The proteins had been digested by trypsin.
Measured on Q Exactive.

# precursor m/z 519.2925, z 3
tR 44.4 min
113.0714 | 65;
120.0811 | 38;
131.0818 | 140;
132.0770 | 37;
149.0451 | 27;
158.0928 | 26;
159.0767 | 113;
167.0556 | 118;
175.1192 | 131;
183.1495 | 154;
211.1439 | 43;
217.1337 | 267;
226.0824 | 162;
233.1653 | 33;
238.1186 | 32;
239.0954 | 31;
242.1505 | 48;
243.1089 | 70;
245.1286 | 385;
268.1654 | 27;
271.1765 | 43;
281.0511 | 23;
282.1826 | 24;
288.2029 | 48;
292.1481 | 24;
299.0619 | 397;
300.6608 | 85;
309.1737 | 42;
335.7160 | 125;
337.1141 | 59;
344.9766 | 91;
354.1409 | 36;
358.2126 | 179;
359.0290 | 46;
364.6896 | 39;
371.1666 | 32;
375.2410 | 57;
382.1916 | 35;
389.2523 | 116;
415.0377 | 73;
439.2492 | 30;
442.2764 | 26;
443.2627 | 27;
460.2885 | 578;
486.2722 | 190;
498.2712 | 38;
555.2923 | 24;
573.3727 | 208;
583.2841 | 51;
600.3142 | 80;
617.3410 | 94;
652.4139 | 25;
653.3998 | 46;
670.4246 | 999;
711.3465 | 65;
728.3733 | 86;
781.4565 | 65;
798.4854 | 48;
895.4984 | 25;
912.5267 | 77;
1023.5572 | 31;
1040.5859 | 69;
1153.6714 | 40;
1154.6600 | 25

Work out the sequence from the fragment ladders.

The precursor ion (m/z 519.2925, charge 3+) has a neutral mass of 1554.856 Da.

y series, read from the C-terminus, beginning at water plus a proton (19.018):
y1 175.1192: +156.1014 = R
y2 288.2029: +113.0837 = L/I
y3 389.2523: +101.0494 = T
y4 460.2885: +71.0362 = A
y5 573.3727: +113.0842 = L/I
y6 670.4246: +97.0519 = P
y7 798.4854: +128.0608 = Q
y8 912.5267: +114.0413 = N
y9 1040.5859: +128.0592 = Q
y10 1153.6714: +113.0855 = L/I
How far from the last y ion to MH+? 402.19 = an unresolved gap

Partial sequence: (402.19 Da)LQNQPLATLR. Each L may be isoleucine.

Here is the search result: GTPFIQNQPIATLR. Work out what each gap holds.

The gap of 402.19 is GTPF, calculated 402.190.
Peptide mass: 1554.852 Da (calculated).

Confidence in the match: 0.99
What each peak is: 175.1192 (y1) | 288.2029 (y2) | 389.2523 (y3) | 460.2885 (y4) | 573.3727 (y5) | 670.4246 (y6) | 335.7160 (y6++) | 798.4854 (y7) | 912.5267 (y8) | 1040.5859 (y9) | 1153.6714 (y10) | 159.0767 (b2) | 158.0928 (y1-NH3) | 271.1765 (y2-NH3) | 442.2764 (y4-H2O) | 443.2627 (y4-NH3) | 652.4139 (y6-H2O) | 653.3998 (y6-NH3) | 781.4565 (y7-NH3) | 895.4984 (y8-NH3) | 1023.5572 (y9-NH3) | 238.1186 (b3-H2O) | 498.2712 (b5-H2O) | 131.0818 (a2) | 183.1495 (int. PI-CO) | 211.1439 (int. PI) | 217.1337 (int. PF-CO) | 242.1505 (int. IQ) | 243.1089 (int. QN) | 245.1286 (int. PF) | 282.1826 (int. PIA) | 358.2126 (int. PFI) | 371.1666 (int. QNQ) | 486.2722 (int. PFIQ) | 600.3142 (int. PFIQN) | 728.3733 (int. PFIQNQ) | 120.0811 (imm F)